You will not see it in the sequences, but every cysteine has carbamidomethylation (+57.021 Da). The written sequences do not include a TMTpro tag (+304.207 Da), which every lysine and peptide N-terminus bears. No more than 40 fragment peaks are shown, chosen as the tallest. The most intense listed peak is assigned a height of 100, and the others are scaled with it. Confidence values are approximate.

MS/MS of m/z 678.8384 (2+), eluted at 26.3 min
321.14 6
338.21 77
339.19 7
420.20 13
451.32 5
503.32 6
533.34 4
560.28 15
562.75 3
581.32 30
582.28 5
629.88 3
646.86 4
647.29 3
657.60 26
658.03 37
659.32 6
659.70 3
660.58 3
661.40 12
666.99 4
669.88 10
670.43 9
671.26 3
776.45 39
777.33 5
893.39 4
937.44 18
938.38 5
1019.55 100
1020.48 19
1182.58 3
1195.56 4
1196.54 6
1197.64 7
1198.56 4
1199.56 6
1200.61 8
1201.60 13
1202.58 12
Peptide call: DLQDQDYR
Confidence: 99%
Modified residues: only the fixed ones | Chemical formula: C51[13C]7H90N14[15N]2O21 | Monoisotopic mass: 1355.6642 Da | Precursor mass error: -1.4 ppm | Share of listed intensity explained: 63% | Cleavages seen: 6 of 7 | Organism: Homo sapiens | Precursor neutral mass: 1355.662 Da | Residues whose order the peaks leave open: Q5-D6
Annotation:
321.14 6 (y2-NH3)
338.21 77 (y2)
339.19 7 (n/a)
420.20 13 (b1)
451.32 5 (n/a)
503.32 6 (n/a)
533.34 4 (b2)
560.28 15 (n/a)
562.75 3 (n/a)
581.32 30 (y4)
582.28 5 (y4 13C)
629.88 3 (n/a)
646.86 4 (n/a)
647.29 3 (n/a)
657.60 26 (n/a)
658.03 37 (n/a)
659.32 6 (n/a)
659.70 3 (n/a)
660.58 3 (n/a)
661.40 12 (b3)
666.99 4 (n/a)
669.88 10 (prec-H2O++)
670.43 9 (n/a)
671.26 3 (n/a)
776.45 39 (b4)
777.33 5 (b4 13C)
893.39 4 (n/a)
937.44 18 (y7)
938.38 5 (y7 13C)
1019.55 100 (b6)
1020.48 19 (b6 13C)
1182.58 3 (b7)
1195.56 4 (n/a)
1196.54 6 (n/a)
1197.64 7 (n/a)
1198.56 4 (n/a)
1199.56 6 (n/a)
1200.61 8 (n/a)
1201.60 13 (n/a)
1202.58 12 (n/a)

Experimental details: Sample origin: Homo sapiens. Ramos cells treated with competitors (50 µM, 3 h) then alkyne probes (10 µM, 1 h); lysate click-conjugated to biotin-azide, streptavidin-enriched, on-bead trypsin digest, TMT labelled, fractionated; C18 nanoLC, Orbitrap MS3-based TMT quantification. Sample details: strain: Ramos; material: cells; extract: streptavidin enrichment of probe-labelled proteins (protein-directed ABPP); method: TMT multiplex, MS3, Orbitrap; multiplexed conditions: DMSO or competitors FWG-1A, FWG-1B, FWG-2A, FWG-2B (50 µM, 3 h) followed by alkyne probes FWG-3A, FWG-3B, FWG-4A, FWG-4B (10 µM, 1 h); fraction: 03. Digest: trypsin. Fragmentation technique: CID. Low-resolution MS/MS; allow 0.5 m/z on fragment masses.